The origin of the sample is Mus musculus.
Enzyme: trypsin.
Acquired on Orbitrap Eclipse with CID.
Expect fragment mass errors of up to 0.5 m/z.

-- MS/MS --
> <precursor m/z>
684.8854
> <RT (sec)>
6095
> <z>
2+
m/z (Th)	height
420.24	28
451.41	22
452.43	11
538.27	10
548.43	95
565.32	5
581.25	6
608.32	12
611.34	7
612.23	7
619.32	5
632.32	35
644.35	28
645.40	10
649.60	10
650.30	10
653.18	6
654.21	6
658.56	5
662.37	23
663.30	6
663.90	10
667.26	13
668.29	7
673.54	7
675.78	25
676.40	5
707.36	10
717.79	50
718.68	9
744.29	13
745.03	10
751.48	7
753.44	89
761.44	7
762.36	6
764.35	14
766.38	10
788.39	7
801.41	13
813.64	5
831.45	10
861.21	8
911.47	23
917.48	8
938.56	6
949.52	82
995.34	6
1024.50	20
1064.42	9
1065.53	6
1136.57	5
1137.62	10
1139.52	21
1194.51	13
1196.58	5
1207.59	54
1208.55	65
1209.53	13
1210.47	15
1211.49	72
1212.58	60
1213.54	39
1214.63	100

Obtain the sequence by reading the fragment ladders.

For the precursor at m/z 684.8854 in charge state 2+, the neutral mass is 1367.756 Da.

y series | from C-terminus | start H2O + H+ (19.018):
y? 662.37: +643.35 = a stretch of undetermined residues
y? 761.44: +99.07 = V
y? 949.52: +188.08 = a mass that would fit G + M, or S + T
What remains between the final y ion and the whole peptide (MH+)? 419.24 = D with the terminal +304.21

For the b series, read from the N-terminus and start from a proton (1.007):
b1 420.24: +419.23 = D with the terminal +304.21
b3 608.32: +188.08 = a mass that would fit G + M, or S + T
b4 707.36: +99.04 = V
b5 764.35: +56.99 = G
b6 911.47: +147.12 = F
b7 1024.50: +113.03 = L/I
b8 1137.62: +113.12 = L/I
b9 1194.51: +56.89 = G
Last b ion to MH+ minus water: 156.24 = R

Reading, N- to C-terminus: [TMTpro]-D[188.08 Da]VGFLLGR (unresolved stretches are given as masses). Each L may be isoleucine.

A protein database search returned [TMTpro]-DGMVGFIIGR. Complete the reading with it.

188.08: GM, 188.062 by calculation
Peptide mass: 1367.756 Da (calculated).

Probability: 0.99
Fragment annotation:
* 662.37 = y6+
* 761.44 = y7+
* 949.52 = y9+
* 420.24 = b1+
* 608.32 = b3+
* 707.36 = b4+
* 764.35 = b5+
* 911.47 = b6+
* 1024.50 = b7+
* 1137.62 = b8+
* 1194.51 = b9+
* 644.35 = y6-H2O+
* 675.78 = p-H2O++
* 645.40 = y6-H2O+ M+1
* 663.30 = y6+ M+1